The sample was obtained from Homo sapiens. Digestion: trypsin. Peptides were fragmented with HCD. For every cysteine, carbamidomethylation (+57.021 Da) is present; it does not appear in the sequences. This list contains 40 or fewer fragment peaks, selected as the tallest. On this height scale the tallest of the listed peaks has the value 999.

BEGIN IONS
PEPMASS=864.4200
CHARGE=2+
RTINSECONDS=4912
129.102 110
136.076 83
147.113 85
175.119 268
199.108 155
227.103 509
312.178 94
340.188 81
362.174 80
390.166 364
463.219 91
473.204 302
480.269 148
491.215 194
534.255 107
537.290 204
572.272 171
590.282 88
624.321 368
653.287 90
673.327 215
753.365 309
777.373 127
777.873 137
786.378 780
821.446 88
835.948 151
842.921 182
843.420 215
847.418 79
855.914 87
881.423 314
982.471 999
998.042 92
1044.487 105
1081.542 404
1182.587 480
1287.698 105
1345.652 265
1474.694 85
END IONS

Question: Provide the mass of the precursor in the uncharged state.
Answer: Neutral mass = 2 × (m/z − 1.00728) = 1726.825 Da.

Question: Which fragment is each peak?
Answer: 175.119 = y1 +R, 312.178 = y2 +H, 480.269 = y4 +PA, 537.290 = y5 +G, 624.321 = y6 +S, 753.365 = y7 +E, 881.423 = y8 +Q, 982.471 = y9 +T, 1081.542 = y10 +V, 1182.587 = y11 +T, 673.327 = y12 2+ +Y, 1474.694 = y13 +E, 786.378 = y14 2+ +P, 847.418 = b7, 777.373 = b14 2+, 129.102 = a1, 855.914 = p-NH3 2+, 199.108 = internal PE-CO, 227.103 = internal PE, 390.166 = internal PEY, 491.215 = internal PEYT, 590.282 = internal PEYTV, 136.076 = immonium Y, 777.873 = b14 2+ 13C

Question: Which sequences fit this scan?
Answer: [Carbamyl]-LPEYTVTQESGPAHR
Conf.: 0.99
Competing matches: none

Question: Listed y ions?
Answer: y1, y2, y4, y5, y6, y7, y8, y9, y10, y11, y12, y13 and y14.

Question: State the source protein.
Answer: RISC-loading complex subunit TARBP2 (TARBP2, Q15633), residues 175 to 189.

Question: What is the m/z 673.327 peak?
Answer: m/z 673.327 = y12 2+; the last 12 residues (YTVTQESGPAHR), charge 2+.